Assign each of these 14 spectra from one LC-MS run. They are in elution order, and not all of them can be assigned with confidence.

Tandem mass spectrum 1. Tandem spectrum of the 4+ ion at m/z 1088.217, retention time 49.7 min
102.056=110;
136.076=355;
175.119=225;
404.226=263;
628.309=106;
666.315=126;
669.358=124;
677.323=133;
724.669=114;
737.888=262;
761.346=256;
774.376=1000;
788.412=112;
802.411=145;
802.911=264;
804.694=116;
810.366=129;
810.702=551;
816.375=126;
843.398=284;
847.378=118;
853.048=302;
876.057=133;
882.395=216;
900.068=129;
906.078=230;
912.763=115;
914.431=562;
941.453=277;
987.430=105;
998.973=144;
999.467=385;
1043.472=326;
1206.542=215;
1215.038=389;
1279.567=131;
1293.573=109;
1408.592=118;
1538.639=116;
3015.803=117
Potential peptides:
* (+229.16)-EYGSQEGK(+229.16)HEYDDSSEEQSAEDSYEAS(+79.97)PGSETQR	0.99
Modifications: a TMT 6/10/11-plex tag on the N-terminus, a TMT 6/10/11-plex tag on K8 and phosphorylation on S27
Calculated mass: 4348.8083 Da
Measured neutral mass: 4348.839 Da
Residues the ladder does not order: E1-K8, Y11-D12, S14-E17, S19-S27, G29-E31, T32-Q33
Fragment assignments: 774.376 is y7+; 914.431 is y9-H3PO4+; 1215.038 is b17++; 136.076 is imm. Y; 1043.472 is y10-H3PO4+; 853.048 is b18+++; 843.398 is y8-H3PO4+; 941.453 is b12++; 802.911 is b10++ isotope; 404.226 is y3+; 737.888 is b9++; 175.119 is y1+; 1206.542 is y11-H3PO4+; 802.411 is b10++; 998.973 is b13++; 677.323 is y6+; 810.366 is b17+++; 666.315 is b13+++; 669.358 is b8++; 1408.592 is y13-H3PO4+; 102.056 is imm. E; 1293.573 is y12-H3PO4+

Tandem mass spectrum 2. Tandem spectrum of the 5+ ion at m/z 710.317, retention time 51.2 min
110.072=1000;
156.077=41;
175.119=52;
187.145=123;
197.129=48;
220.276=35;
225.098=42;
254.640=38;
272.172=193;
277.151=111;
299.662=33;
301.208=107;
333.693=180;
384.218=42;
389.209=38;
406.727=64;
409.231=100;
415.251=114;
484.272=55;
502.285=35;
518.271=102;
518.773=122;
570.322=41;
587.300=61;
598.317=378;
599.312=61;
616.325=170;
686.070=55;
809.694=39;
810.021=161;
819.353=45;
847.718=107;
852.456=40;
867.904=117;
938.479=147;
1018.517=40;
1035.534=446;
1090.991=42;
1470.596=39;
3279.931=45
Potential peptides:
* (+229.16)-ANSNLT(+79.97)LTDTEHENTET(+79.97)DHPSSLQNHPR	0.25
* (+229.16)-ANSNLT(+79.97)LTDT(+79.97)EHENTETDHPSSLQNHPR	0.20
* (+229.16)-ANSNLT(+79.97)LTDTEHENT(+79.97)ETDHPSSLQNHPR	0.15
* (+229.16)-ANSNLT(+79.97)LT(+79.97)DTEHENTETDHPSSLQNHPR	0.10
The fragments leave the site open.
Measured neutral mass: 3546.549 Da
Fragment assignments, assuming the first: 110.072 is imm. H; 1035.534 is y9+; 598.317 is b4-H2O+; 272.172 is y2+; 616.325 is b4+; 938.479 is y8+; 518.773 is y9++ isotope; 415.251 is b2+; 301.208 is b1+; 518.271 is y9++; 409.231 is y3+; 484.272 is b3-H2O+; 175.119 is y1+; 1018.517 is y9-NH3+; 502.285 is b3+

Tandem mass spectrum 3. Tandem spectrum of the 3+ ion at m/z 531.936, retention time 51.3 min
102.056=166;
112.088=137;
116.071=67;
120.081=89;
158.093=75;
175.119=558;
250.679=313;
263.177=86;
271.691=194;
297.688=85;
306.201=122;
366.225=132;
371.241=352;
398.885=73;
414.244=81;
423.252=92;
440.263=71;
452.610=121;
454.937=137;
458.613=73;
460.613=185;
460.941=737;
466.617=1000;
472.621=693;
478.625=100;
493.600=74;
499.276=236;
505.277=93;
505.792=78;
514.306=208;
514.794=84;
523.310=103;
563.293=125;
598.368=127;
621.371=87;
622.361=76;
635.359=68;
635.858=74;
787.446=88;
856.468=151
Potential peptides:
* (+229.16)-RRS(+79.97)FSIS(+79.97)PVR	0.98
Modifications: a TMT 6/10/11-plex tag on the N-terminus, phosphorylation on S3 and phosphorylation on S7
Calculated mass: 1592.7792 Da
Measured neutral mass: 1592.786 Da
Residues the ladder does not order: R1-R2, S3-S7, P8-V9
Fragment assignments: 175.119 is y1+; 371.241 is y3+; 499.276 is p-H3PO4+++; 271.691 is b2++; 112.088 is imm. R-NH3; 563.293 is b7-H3PO4++; 306.201 is b3-H3PO4++; 423.252 is b5-H3PO4++; 120.081 is imm. F; 787.446 is y7-H3PO4+; 263.177 is b2-NH3++; 158.093 is y1-NH3+; 440.263 is y4-H3PO4+

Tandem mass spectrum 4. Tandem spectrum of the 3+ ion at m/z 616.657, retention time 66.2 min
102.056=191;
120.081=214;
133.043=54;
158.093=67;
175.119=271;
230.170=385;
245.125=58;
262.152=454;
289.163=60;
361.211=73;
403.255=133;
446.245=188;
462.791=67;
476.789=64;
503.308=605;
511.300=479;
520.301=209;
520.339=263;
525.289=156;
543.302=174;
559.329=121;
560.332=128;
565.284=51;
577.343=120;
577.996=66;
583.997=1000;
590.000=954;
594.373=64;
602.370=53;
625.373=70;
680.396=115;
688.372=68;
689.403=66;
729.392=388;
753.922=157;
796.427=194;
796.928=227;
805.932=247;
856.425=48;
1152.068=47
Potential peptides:
* (+229.16)-MSK(+229.16)FS(+79.97)PIQESR	0.99
Modifications: a TMT 6/10/11-plex tag on the N-terminus, a TMT 6/10/11-plex tag on K3 and phosphorylation on S5
Calculated mass: 1846.9418 Da
Measured neutral mass: 1846.949 Da
Residues the ladder does not order: S2-K3, P6-E9
Fragment assignments: 583.997 is p-H3PO4+++; 511.300 is b5-H3PO4++; 262.152 is y2+; 729.392 is y6+; 230.170 is cleaved tag; 175.119 is y1+; 120.081 is imm. F; 102.056 is imm. E; 403.255 is b3++; 680.396 is b8-H3PO4++; 361.211 is b1+; 158.093 is y1-NH3+; 476.789 is b4++; 245.125 is y2-NH3+

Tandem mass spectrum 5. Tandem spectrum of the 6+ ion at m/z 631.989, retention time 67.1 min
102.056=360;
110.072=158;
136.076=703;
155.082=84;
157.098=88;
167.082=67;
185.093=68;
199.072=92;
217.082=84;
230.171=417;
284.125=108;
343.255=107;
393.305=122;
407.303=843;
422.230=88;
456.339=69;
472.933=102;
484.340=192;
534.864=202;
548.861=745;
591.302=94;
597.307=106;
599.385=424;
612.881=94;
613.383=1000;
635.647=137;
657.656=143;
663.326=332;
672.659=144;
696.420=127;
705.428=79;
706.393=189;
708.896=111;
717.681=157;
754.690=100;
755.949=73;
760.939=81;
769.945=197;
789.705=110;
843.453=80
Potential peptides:
* (+229.16)-LLK(+229.16)PGEEPSEY(+79.97)TDEEDTK(+229.16)DHSK(+229.16)QD	0.80
* (+229.16)-LLK(+229.16)PGEEPS(+79.97)EYTDEEDTK(+229.16)DHSK(+229.16)QD	0.10
* (+229.16)-LLK(+229.16)PGEEPSEYT(+79.97)DEEDTK(+229.16)DHSK(+229.16)QD	0.05
The fragments leave the site open.
Measured neutral mass: 3785.890 Da
Fragment assignments, assuming the first: 613.383 is b7++; 407.303 is b3++; 548.861 is b6++; 136.076 is imm. Y; 230.171 is cleaved tag; 102.056 is imm. E; 769.945 is b10++; 484.340 is b5++; 706.393 is y4+; 110.072 is imm. H; 635.647 is y12+++; 696.420 is b9-H2O++; 708.896 is y8++; 284.125 is internal-PGE; 343.255 is b1+; 597.307 is y11+++; 472.933 is y8+++; 199.072 is internal-SE-H2O; 157.098 is internal-PS-CO; 422.230 is y5++; 217.082 is internal-SE; 155.082 is internal-PG; 760.939 is b10-H2O++; 843.453 is y5+; 705.428 is b9++; 456.339 is b2+; 185.093 is internal-PS; 167.082 is internal-PS-H2O

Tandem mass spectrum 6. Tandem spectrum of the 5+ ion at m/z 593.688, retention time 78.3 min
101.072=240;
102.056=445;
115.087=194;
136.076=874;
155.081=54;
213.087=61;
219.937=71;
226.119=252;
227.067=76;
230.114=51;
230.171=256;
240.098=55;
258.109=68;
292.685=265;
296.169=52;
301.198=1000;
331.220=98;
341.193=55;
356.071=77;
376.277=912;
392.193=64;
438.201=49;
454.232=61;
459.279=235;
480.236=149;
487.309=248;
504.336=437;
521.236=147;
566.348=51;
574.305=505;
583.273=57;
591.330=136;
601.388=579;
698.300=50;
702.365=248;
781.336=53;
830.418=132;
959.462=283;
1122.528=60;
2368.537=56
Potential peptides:
* (+229.16)-TQDQQEYYVTT(+79.97)PGAEVEDPQK(+229.16)	0.60
* (+229.16)-TQDQQEYY(+79.97)VTTPGAEVEDPQK(+229.16)	0.15
* (+229.16)-TQDQQEYYVT(+79.97)TPGAEVEDPQK(+229.16)	0.15
The fragments leave the site open.
Measured neutral mass: 2963.404 Da
Fragment assignments, assuming the first: 301.198 is y3++; 376.277 is y1+; 136.076 is imm. Y; 601.388 is y3+; 574.305 is b3+; 102.056 is imm. E; 504.336 is y2+; 959.462 is b6+; 292.685 is y3-NH3++; 230.171 is cleaved tag; 226.119 is internal-PQ; 487.309 is y2-NH3+; 702.365 is b4+; 101.072 is imm. Q; 459.279 is b2+; 830.418 is b5+; 331.220 is b1+; 258.109 is internal-QE; 213.087 is internal-DP; 454.232 is internal-PGAEV; 1122.528 is b7+; 583.273 is internal-PGAEVE; 240.098 is internal-QE-H2O; 155.081 is internal-PG; 230.114 is internal-QE-CO

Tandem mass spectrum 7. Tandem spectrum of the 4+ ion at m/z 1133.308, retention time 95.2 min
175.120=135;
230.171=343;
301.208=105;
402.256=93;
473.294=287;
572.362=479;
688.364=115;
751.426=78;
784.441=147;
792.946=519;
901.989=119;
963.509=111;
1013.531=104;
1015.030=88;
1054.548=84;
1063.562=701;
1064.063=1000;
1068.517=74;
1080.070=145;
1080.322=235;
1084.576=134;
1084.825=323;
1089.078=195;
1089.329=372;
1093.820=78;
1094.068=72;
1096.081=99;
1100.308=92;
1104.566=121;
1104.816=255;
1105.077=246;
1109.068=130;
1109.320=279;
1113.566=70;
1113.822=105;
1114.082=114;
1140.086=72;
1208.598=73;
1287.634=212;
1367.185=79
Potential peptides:
* (+229.16)-ATAVPDSLC(+57.02)K(+229.16)T(+79.97)PEDIST(+79.97)PPEGTK(+229.16)PC(+57.02)LQTPVTSER	0.55
* (+229.16)-ATAVPDSLC(+57.02)K(+229.16)T(+79.97)PEDIS(+79.97)TPPEGTK(+229.16)PC(+57.02)LQTPVTSER	0.20
* (+229.16)-ATAVPDS(+79.97)LC(+57.02)K(+229.16)TPEDIST(+79.97)PPEGTK(+229.16)PC(+57.02)LQTPVTSER	0.10
The fragments leave the site open.
Measured neutral mass: 4529.203 Da
Fragment assignments, assuming the first: 1064.063 is y17++ isotope; 1063.562 is y17++; 792.946 is b11-H3PO4++; 572.362 is b4+; 230.171 is cleaved tag; 473.294 is b3+; 1105.077 is y18-H3PO4++; 1287.634 is y11+; 784.441 is b6+; 175.120 is y1+; 901.989 is y14++; 688.364 is y6+; 963.509 is b14-H3PO4++; 301.208 is b1+; 1013.531 is y9-NH3+; 402.256 is b2+; 1015.030 is y16++; 1054.548 is y17-H2O++; 751.426 is b10++

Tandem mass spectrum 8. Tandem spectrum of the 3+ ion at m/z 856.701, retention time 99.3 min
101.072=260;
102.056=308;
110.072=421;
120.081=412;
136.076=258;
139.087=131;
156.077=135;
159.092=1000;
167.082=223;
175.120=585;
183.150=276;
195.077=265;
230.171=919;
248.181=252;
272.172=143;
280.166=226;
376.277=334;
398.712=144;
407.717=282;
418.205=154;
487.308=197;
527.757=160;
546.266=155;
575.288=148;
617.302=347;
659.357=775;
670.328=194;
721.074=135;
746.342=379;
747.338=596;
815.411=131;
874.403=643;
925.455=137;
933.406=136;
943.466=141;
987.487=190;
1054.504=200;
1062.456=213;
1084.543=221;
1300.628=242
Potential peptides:
* (+229.16)-ASVGDS(+79.97)SQEFS(+79.97)PIQEAQQDR	0.55
* (+229.16)-ASVGDSS(+79.97)QEFS(+79.97)PIQEAQQDR	0.40
The fragments leave the site open.
Measured neutral mass: 2567.081 Da
Fragment assignments, assuming the first: 230.171 is cleaved tag; 659.357 is b5+; 874.403 is y7+; 175.120 is y1+; 120.081 is imm. F; 746.342 is y6+; 617.302 is y5+; 102.056 is imm. E; 101.072 is imm. Q; 1300.628 is y11-H3PO4+; 1084.543 is y9+; 487.308 is b3+; 987.487 is y8+; 546.266 is y4+; 418.205 is y3+; 943.466 is b8-H3PO4+; 815.411 is b7-H3PO4+

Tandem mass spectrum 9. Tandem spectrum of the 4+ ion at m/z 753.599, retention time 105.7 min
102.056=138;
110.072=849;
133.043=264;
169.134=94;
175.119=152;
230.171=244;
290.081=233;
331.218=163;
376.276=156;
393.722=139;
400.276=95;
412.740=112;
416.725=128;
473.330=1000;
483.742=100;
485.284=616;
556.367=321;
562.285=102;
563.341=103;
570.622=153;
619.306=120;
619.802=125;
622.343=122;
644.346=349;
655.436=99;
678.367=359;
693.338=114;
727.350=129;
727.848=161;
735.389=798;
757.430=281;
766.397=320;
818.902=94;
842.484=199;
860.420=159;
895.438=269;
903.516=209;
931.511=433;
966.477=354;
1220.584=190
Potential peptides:
* (+229.16)-TPSELHNDNFS(+79.97)LS(+79.97)TIAEGSHPNVR	0.60
* (+229.16)-TPSELHNDNFS(+79.97)LST(+79.97)IAEGSHPNVR	0.35
The fragments leave the site open.
Measured neutral mass: 3010.367 Da
Fragment assignments, assuming the first: 110.072 is imm. H; 485.284 is y4+; 966.477 is y9+; 644.346 is b4+; 766.397 is y7+; 757.430 is b5+; 895.438 is y8+; 230.171 is cleaved tag; 1220.584 is b9-NH3+; 331.218 is b1+; 727.848 is b11-H3PO4++ isotope; 175.119 is y1+; 102.056 is imm. E; 727.350 is b11-H3PO4++; 622.343 is y5+; 619.306 is b9++; 562.285 is b8++; 483.742 is y9++; 400.276 is a2+

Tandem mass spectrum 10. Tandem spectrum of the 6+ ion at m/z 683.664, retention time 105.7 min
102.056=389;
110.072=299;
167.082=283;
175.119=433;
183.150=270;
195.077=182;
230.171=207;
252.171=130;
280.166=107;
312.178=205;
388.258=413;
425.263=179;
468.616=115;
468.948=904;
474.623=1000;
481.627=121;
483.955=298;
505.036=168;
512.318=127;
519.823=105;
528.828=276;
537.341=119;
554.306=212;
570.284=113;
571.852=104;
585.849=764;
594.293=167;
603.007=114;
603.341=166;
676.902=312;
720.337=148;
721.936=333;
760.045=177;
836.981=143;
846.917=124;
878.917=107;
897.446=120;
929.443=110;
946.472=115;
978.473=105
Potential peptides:
* (+229.16)-SK(+229.16)TPPSNLS(+79.97)PIEDAS(+79.97)PTEELRQAAEM(+15.99)EELHR	0.65
* (+229.16)-SK(+229.16)TPPS(+79.97)NLSPIEDAS(+79.97)PTEELRQAAEM(+15.99)EELHR	0.10
The fragments leave the site open.
Measured neutral mass: 4095.940 Da
Fragment assignments, assuming the first: 585.849 is b7++; 175.119 is y1+; 388.258 is b3++; 102.056 is imm. E; 676.902 is b9-H3PO4++; 110.072 is imm. H; 528.828 is b6++; 554.306 is y4+; 230.171 is cleaved tag; 312.178 is y2+; 425.263 is y3+; 846.917 is y14-CH4SO++; 897.446 is y15-CH4SO++; 929.443 is y15++; 878.917 is y14++; 519.823 is b6-H2O++

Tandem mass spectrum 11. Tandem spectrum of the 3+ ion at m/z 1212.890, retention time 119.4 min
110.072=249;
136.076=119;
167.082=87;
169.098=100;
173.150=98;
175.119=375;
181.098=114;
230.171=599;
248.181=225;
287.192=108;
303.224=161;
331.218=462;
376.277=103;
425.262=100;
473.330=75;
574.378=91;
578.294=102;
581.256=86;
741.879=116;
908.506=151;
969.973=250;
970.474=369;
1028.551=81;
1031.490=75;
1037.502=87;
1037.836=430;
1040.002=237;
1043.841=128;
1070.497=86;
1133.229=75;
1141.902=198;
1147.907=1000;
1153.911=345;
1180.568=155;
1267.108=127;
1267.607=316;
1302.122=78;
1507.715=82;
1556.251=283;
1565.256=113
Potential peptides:
* (+229.16)-TPPSNLS(+79.97)PIEDAS(+79.97)PTEELRQAAEMEELHR	0.55
* (+229.16)-TPPS(+79.97)NLSPIEDAS(+79.97)PTEELRQAAEMEELHR	0.35
The fragments leave the site open.
Measured neutral mass: 3635.648 Da
Fragment assignments, assuming the first: 230.171 is cleaved tag; 331.218 is b1+; 175.119 is y1+; 970.474 is y16++ isotope; 1267.607 is y22-H3PO4++ isotope; 969.973 is y16++; 110.072 is imm. H; 1040.002 is y18-H3PO4++; 303.224 is a1+; 908.506 is b7-H3PO4+; 1267.108 is y22-H3PO4++; 741.879 is y12++; 425.262 is y3+

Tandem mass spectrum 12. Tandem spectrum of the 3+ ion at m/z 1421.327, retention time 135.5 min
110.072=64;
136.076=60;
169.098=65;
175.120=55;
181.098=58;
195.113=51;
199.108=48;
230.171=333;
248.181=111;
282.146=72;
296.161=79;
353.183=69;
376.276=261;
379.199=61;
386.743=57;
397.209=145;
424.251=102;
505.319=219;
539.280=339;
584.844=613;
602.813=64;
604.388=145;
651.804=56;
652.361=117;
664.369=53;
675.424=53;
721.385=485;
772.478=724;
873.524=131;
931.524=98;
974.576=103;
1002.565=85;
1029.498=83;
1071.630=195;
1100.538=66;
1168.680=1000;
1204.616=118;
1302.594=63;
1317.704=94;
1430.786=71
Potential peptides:
* (+229.16)-GHDLS(+79.97)PLASDILTNTSGSMDEGDDY(+79.97)LPPTTPAVEK(+229.16)	0.25
* (+229.16)-GHDLS(+79.97)PLASDILTNTS(+79.97)GSMDEGDDYLPPTTPAVEK(+229.16)	0.20
* (+229.16)-GHDLS(+79.97)PLASDILTNTSGS(+79.97)MDEGDDYLPPTTPAVEK(+229.16)	0.20
* (+229.16)-GHDLS(+79.97)PLASDILT(+79.97)NTSGSMDEGDDYLPPTTPAVEK(+229.16)	0.15
The fragments leave the site open.
Measured neutral mass: 4260.959 Da
Fragment assignments, assuming the first: 1168.680 is y9+; 772.478 is y5+; 584.844 is y9++; 721.385 is b5-H3PO4+; 539.280 is b3+; 230.171 is cleaved tag; 376.276 is y1+; 505.319 is y2+; 1071.630 is y8+; 397.209 is internal-PPTT; 604.388 is y3+; 873.524 is y6+; 1204.616 is b10-H3PO4+; 652.361 is b4+; 974.576 is y7+; 424.251 is b2+; 931.524 is b7-H3PO4+; 1317.704 is b11-H3PO4+; 1002.565 is b8-H3PO4+; 1029.498 is b7+; 296.161 is internal-PPT; 1430.786 is b12-H3PO4+; 1100.538 is b8+; 169.098 is internal-PA; 602.813 is b10-H3PO4++; 110.072 is imm. H; 1302.594 is b10+; 136.076 is imm. Y; 181.098 is internal-PT-H2O; 386.743 is y5++; 651.804 is b10++; 675.424 is y4+; 195.113 is internal-PP; 199.108 is internal-PT

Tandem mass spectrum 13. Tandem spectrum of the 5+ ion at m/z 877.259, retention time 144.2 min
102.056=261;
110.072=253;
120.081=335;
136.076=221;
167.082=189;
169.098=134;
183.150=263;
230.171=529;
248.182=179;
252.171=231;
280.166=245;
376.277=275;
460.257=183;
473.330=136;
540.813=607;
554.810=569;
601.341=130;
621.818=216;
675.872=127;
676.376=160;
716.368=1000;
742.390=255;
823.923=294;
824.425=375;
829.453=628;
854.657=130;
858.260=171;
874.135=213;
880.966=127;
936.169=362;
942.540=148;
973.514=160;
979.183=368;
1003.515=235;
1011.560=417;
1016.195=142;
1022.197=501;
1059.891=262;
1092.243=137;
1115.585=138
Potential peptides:
* (+229.16)-ELEDLLS(+79.97)PLEESVK(+229.16)EQSGTIYLQHADEEREK(+229.16)	0.85
Modifications: a TMT 6/10/11-plex tag on the N-terminus, phosphorylation on S7, a TMT 6/10/11-plex tag on K14 and a TMT 6/10/11-plex tag on K31
Calculated mass: 4381.2187 Da
Measured neutral mass: 4381.259 Da
Residues the ladder does not order: E1-E3, S7-I20, L22-Q23, H24-D26, E27-E30
Fragment assignments: 716.368 is b4+; 829.453 is b5+; 230.171 is cleaved tag; 1011.560 is b7-H3PO4+; 824.425 is y11++ isotope; 823.923 is y11++; 376.277 is y1+; 102.056 is imm. E; 742.390 is y10++; 110.072 is imm. H; 136.076 is imm. Y; 621.818 is y8++; 460.257 is y5++; 942.540 is b6+; 601.341 is b3+

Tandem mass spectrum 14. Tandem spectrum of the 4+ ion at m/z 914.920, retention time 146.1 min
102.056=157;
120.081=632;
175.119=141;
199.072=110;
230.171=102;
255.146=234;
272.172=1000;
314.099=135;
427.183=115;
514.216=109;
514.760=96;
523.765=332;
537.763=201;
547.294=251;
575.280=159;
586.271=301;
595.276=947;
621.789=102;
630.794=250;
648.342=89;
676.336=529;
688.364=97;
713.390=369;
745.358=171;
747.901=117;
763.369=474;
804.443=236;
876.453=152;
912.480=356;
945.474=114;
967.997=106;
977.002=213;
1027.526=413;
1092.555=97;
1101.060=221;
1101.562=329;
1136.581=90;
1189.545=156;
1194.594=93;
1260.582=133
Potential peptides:
* (+229.16)-STEESLS(+79.97)EDAFTESELS(+79.97)PIREELLSSEPR	0.99
Modifications: a TMT 6/10/11-plex tag on the N-terminus, phosphorylation on S7 and phosphorylation on S17
Calculated mass: 3655.6270 Da
Measured neutral mass: 3655.651 Da
Residues the ladder does not order: S1-E3, S7-S17, P18-L23, S25-E27
Fragment assignments: 272.172 is y2+; 120.081 is imm. F; 676.336 is b4+; 763.369 is b5+; 1027.526 is y18-H3PO4++; 713.390 is y12++; 912.480 is y8-H2O+; 1101.562 is y19-H3PO4++ isotope; 547.294 is b3+; 804.443 is y14-H3PO4++; 255.146 is y2-NH3+; 1101.060 is y19-H3PO4++; 977.002 is y17-H3PO4++; 745.358 is b5-H2O+; 575.280 is y5+; 102.056 is imm. E; 1189.545 is b9-H3PO4+; 876.453 is b6+; 175.119 is y1+; 1260.582 is b10-H3PO4+; 747.901 is y13-H3PO4++; 945.474 is b7-H3PO4+; 230.171 is cleaved tag; 688.364 is y6+; 1136.581 is y20-H3PO4++; 648.342 is a4+

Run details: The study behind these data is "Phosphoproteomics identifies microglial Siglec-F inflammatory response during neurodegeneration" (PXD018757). This sample is of Mus musculus origin. Recorded for this sample: method: TMT labelled, phosphopeptide enrichment, LC-MS/MS. Digestion of the proteins employed trypsin. Fragmentation | HCD.